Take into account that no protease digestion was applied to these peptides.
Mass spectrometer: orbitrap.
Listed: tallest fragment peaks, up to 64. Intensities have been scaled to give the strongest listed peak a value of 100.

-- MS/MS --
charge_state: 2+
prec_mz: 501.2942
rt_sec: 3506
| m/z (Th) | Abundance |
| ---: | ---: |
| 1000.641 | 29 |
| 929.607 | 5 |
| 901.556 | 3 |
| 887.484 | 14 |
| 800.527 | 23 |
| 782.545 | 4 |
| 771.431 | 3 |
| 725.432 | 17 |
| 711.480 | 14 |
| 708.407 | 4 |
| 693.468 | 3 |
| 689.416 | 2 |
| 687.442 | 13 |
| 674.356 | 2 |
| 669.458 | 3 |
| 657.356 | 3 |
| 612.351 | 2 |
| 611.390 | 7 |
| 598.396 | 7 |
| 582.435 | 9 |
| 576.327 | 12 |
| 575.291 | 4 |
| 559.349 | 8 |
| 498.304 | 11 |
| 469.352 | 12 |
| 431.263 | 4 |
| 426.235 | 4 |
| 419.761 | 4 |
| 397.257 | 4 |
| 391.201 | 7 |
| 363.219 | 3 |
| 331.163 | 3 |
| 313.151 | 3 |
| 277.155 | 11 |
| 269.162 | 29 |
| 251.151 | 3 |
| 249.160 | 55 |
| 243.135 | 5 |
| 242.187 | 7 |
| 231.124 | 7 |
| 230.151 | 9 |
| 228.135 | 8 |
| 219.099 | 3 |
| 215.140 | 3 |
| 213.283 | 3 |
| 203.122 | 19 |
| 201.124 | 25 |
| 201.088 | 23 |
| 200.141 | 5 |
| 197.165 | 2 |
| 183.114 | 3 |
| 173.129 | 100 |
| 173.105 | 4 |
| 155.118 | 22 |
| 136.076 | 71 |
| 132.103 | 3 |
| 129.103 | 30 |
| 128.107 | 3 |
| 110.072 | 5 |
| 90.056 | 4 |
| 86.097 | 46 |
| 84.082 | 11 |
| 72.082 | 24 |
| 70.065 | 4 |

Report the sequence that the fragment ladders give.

With m/z 501.2942 and charge 2+, the precursor has a neutral mass of 1000.574 Da.

Starting from water plus a proton (19.018), the y series reads from the C-terminus:
y1 132.103: +113.085 = L/I
y2 269.162: +137.059 = H
y3 397.257: +128.095 = K
y4 498.304: +101.047 = T
y5 611.390: +113.086 = L/I
y6 725.432: +114.042 = N
Last y -> MH+ (whole peptide): 276.15 = a mass that would fit L/I + Y

Here is the b series, read from the N-terminus and starting from a proton (1.007):
b2 277.155: +276.148 = a mass that would fit L/I + Y
b3 391.201: +114.046 = N

So far the sequence reads [276.148 Da]NLTKHL, with masses in place of the unread parts. L is written for L/I.

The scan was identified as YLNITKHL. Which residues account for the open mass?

YL weighs 276.147, for the gap of 276.148.
The peptide's calculated mass is 1000.571 Da.

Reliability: high, 99%
Interpreted peaks:
- 132.103: y1 +L
- 269.162: y2 +H
- 397.257: y3 +K
- 498.304: y4 +T
- 611.390: y5 +I
- 725.432: y6 +N
- 363.219: y6++
- 419.761: y7++ +L
- 277.155: b2 +YL
- 391.201: b3 +N
- 251.151: y2-H2O
- 708.407: y6-NH3
- 249.160: a2
- 84.082: imm(K-NH3)
- 86.097: imm(L/I)
- 110.072: imm(H)
- 136.076: imm(Y)